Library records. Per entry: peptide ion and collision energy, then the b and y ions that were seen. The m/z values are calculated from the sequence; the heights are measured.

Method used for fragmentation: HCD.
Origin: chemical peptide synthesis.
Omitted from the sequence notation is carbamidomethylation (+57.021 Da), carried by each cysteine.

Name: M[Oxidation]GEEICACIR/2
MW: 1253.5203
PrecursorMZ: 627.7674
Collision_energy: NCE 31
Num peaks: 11
175.12 85 y1+
205.06 100 b2+
288.20 18 y2+
334.11 93 b3+
463.15 52 b4+
519.27 1 y4+
576.23 7 b5+
679.30 3 y5+
921.43 4 y7+
1050.47 3 y8+
1080.42 2 b9+

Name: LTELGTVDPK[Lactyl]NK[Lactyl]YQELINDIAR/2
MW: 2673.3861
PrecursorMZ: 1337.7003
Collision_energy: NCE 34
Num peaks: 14
175.12 100 y1+
215.14 40 b2+
246.16 28 y2+
344.18 50 b3+
359.24 85 y3+
588.31 86 y5+
701.39 55 y6+
814.48 38 y7+
829.43 21 b8+
943.52 43 y8+
1071.58 26 y9+
1234.64 86 y10+
1548.80 34 y12+
1845.97 46 y14+

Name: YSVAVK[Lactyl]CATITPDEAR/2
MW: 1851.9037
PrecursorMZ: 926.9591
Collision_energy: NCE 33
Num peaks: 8
175.12 100 y1+
246.16 21 y2+
251.10 16 b2+
375.20 19 y3+
587.28 18 y5+
688.33 17 y6+
902.46 20 y8+
973.49 42 y9+

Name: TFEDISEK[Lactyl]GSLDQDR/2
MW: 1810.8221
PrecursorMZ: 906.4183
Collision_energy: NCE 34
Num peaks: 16
175.12 40 y1+
249.12 52 b2+
290.15 7 y2+
378.17 11 b3+
418.20 42 y3+
493.19 38 b4+
533.23 13 y4+
646.32 13 y5+
733.35 14 y6+
790.37 67 y7+
990.49 43 y8+
1119.53 29 y9+
1206.56 100 y10+
1319.64 21 y11+
1434.67 23 y12+
1563.71 15 y13+

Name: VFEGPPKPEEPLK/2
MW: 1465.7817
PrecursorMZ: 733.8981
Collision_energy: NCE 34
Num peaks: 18
147.11 70 y1+
247.14 71 b2+
260.20 15 y2+
357.25 80 y3+
433.21 13 b4+
486.29 16 y4+
517.80 69 y9++
546.31 81 y10++
610.83 32 y11++
684.36 52 y12++
712.39 100 y6+
840.48 11 y7+
937.54 57 y8+
1034.59 67 y9+
1091.61 78 y10+
1110.55 41 b10+
1220.65 65 y11+
1367.72 9 y12+

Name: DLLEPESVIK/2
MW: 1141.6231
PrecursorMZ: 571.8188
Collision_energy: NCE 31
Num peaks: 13
147.11 18 y1+
229.12 83 b2+
260.20 10 y2+
336.70 11 y6++
342.20 21 b3+
359.27 3 y3+
446.30 8 y4+
471.24 7 b4+
575.34 9 y5+
672.39 100 y6+
801.44 27 y7+
883.44 1 b8+
914.52 27 y8+

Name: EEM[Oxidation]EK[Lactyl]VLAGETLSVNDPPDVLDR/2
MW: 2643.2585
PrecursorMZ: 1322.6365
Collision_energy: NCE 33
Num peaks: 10
175.12 15 y1+
403.23 6 y3+
406.13 4 b3+
502.30 16 y4+
735.29 5 b5+
811.43 100 y7+
1226.60 6 y11+
1440.73 4 y13+
1626.80 4 y15+
1697.83 4 y16+

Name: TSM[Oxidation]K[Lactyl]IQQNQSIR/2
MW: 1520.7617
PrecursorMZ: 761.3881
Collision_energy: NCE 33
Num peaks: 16
175.12 22 y1+
189.09 4 b2+
288.20 7 y2+
336.12 8 b3+
375.24 13 y3+
389.19 2 b6++
503.29 9 y4+
536.24 18 b4+
617.34 25 y5+
649.32 5 b5+
667.35 2 y10++
745.40 32 y6+
777.38 2 b6+
873.45 100 y7+
986.54 59 y8+
1186.65 33 y9+

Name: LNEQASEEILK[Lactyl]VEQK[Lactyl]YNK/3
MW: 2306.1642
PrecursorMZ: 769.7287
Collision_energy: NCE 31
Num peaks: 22
147.11 52 y1+
228.13 63 b2+
261.16 100 y2+
357.18 27 b3+
424.22 52 y3+
490.76 3 y7++
556.27 2 b5+
624.34 39 y4+
768.42 10 y11++
772.35 25 b7+
778.40 4 b13++
842.43 3 b14++
881.44 89 y6+
901.39 24 b8+
942.48 15 b15++
980.50 39 y7+
1014.47 7 b9+
1097.55 6 y17++
1127.56 5 b10+
1180.62 20 y8+
1293.70 16 y9+
1426.74 6 b12+

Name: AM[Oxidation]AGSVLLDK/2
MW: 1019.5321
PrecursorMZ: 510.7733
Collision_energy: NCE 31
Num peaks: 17
147.11 45 y1+
219.08 76 b2+
262.14 42 y2+
290.12 10 b3+
337.71 1 y6++
347.14 3 b4+
375.22 33 y3+
434.17 6 b5+
475.25 9 y9++
488.31 18 y4+
533.24 3 b6+
587.38 13 y5+
674.41 11 y6+
731.43 34 y7+
802.47 100 y8+
874.43 2 b9+
949.50 1 y9+

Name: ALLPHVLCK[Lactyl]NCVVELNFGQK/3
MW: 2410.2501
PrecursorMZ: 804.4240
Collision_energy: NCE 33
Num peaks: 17
138.09 1 y2++
147.11 16 y1+
185.13 42 b2+
240.13 2 y4++
275.17 6 y2+
297.16 5 y5++
298.21 9 b3+
332.19 20 y3+
479.26 22 y4+
532.32 9 b5+
593.30 42 y5+
631.39 21 b6+
706.39 31 y6+
744.48 20 b7+
835.43 59 y7+
934.50 100 y8+
1033.57 27 y9+

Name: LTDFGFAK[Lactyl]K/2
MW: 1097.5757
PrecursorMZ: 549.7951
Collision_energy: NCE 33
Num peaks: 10
147.11 100 y1+
215.14 49 b2+
330.17 15 b3+
347.23 36 y2+
418.27 20 y3+
476.74 11 b8++
622.36 40 y5+
769.42 34 y6+
884.45 45 y7+
985.50 19 y8+